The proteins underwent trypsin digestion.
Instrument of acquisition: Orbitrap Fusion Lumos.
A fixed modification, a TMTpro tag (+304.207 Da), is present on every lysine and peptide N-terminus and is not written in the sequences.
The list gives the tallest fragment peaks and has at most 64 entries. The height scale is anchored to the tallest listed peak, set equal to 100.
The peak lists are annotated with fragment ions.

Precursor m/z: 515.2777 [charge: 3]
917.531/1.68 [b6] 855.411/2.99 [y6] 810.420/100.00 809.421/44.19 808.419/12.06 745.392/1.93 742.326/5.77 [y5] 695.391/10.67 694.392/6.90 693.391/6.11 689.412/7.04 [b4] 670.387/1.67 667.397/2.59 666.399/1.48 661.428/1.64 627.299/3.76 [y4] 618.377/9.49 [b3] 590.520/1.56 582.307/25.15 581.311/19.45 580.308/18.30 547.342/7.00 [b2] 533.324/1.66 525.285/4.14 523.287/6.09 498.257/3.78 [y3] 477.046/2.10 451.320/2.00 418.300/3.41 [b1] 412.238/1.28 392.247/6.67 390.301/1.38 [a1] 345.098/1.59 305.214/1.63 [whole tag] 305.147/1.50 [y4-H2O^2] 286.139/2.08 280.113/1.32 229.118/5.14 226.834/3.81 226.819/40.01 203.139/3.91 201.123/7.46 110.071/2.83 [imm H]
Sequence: IQ[+0.9840]AALDEWHR
How sure: 0.90
Calculated mass: 1542.8115 Da
Precursor mass error: -0.2 ppm
Share of listed intensity explained: 13%
Residues the ladder does not order: W8-R10